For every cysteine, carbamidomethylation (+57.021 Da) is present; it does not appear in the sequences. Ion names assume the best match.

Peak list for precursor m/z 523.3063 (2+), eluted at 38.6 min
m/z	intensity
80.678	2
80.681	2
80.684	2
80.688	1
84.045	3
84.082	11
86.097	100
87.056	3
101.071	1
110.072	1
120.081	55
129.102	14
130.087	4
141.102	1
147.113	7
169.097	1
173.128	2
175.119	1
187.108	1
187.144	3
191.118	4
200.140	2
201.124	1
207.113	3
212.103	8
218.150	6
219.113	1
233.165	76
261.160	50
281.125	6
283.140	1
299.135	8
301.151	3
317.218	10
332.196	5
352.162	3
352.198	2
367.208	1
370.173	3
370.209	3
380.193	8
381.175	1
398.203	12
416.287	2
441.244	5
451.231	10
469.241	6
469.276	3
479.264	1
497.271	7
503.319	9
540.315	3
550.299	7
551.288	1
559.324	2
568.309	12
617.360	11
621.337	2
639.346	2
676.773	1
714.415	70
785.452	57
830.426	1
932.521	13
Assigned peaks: 84.082 -> Imm-K-NH3 | 86.097 -> Imm-L/I | 87.056 -> Imm-N | 120.081 -> Imm-F | 129.102 -> y1-H2O+ | 130.087 -> y1-NH3+ | 141.102 -> AP-CO internal | 147.113 -> y1+ | 169.097 -> AP internal | 187.108 -> SV internal | 191.118 -> FA-CO internal | 200.140 -> y2-H2O+ | 201.124 -> y2-NH3+ | 212.103 -> PN internal | 218.150 -> y2+ | 219.113 -> FA internal | 233.165 -> a2+ | 261.160 -> b2+ | 281.125 -> PNS-H2O internal | 283.140 -> APN internal | 299.135 -> PNS internal | 301.151 -> NSV internal | 317.218 -> y3+ | 332.196 -> b3+ | 370.173 -> APNS internal | 398.203 -> PNSV internal | 416.287 -> y4+ | 497.271 -> PNSVV internal | 503.319 -> y5+ | 568.309 -> PNSVVA internal | 617.360 -> y6+ | 714.415 -> y7+ | 785.452 -> y8+ | 932.521 -> y9+
Potential peptides: {"IFAPNSVVAK": 0.99}
Share of listed intensity explained: 87%
Bonds covered: 9 of 9

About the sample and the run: The sample was sourced from Schistosoma mansoni. Sample conditions: material: esophageal fragment; time: adult, 45 days after mouse infection. The protease used was trypsin.